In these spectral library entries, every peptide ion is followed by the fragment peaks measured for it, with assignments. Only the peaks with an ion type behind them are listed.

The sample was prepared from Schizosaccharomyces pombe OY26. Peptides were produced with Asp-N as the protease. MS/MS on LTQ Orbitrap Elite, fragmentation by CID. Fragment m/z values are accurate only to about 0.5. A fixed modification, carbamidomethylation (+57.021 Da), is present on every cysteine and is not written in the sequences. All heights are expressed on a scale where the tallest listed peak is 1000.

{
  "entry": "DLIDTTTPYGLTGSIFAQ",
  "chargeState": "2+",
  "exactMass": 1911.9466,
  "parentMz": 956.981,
  "peak_list": [[342.17, 28, "b3"], [365.15, 44, "y3"], [478.49, 26, "y4"], [558.32, 47, "b5"], [622.46, 63, "y6"], [641.25, 24, "b6-H2O"], [659.49, 23, "b6"], [723.28, 130, "y7"], [742.47, 177, "b7-H2O"], [760.33, 159, "b7"], [1002.53, 29, "b9-H2O"], [1056.61, 27, "y10"], [1153.46, 1000, "y11"], [1154.63, 38, "y11 iso1"], [1172.66, 27, "b11-H2O"], [1190.62, 166, "b11"], [1254.72, 201, "y12"], [1255.70, 23, "y12 iso1"], [1273.64, 17, "b12-H2O"], [1291.62, 145, "b12"], [1355.62, 67, "y13"], [1417.71, 22, "b14-H2O"], [1438.75, 25, "y14-H2O"], [1456.86, 66, "y14"], [1530.86, 73, "b15-H2O"], [1548.88, 131, "b15"], [1553.90, 26, "y15-H2O"], [1571.60, 145, "y15"], [1677.84, 32, "b16-H2O"], [1695.89, 85, "b16"], [1748.83, 38, "b17-H2O"], [1766.90, 140, "b17"]]
}
Assignment confidence: 99%

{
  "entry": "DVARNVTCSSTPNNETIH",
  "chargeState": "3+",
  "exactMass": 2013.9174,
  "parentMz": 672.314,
  "peak_list": [[370.12, 76, "y3"], [378.66, 58, "b7^2"], [412.78, 449, "y7^2"], [458.83, 130, "b8^2"], [463.27, 135, "y8^2"], [493.29, 80, "b9-H2O^2"], [502.32, 241, "b9^2"], [536.91, 144, "b10-H2O^2"], [556.23, 62, "b5"], [587.32, 525, "b11-H2O^2"], [596.31, 106, "b11^2"], [638.30, 78, "b6-NH3"], [756.42, 171, "b7"], [757.57, 84, "b7 iso1"], [806.36, 66, "y7-H2O"], [824.36, 1000, "y7"], [825.38, 397, "y7 iso1"], [901.09, 56, "y16^2"], [916.43, 100, "b8"], [925.42, 112, "y8"], [1003.43, 271, "b9"], [1004.40, 110, "b9 iso1"], [1191.57, 170, "b11"]]
}
Assignment confidence: 99%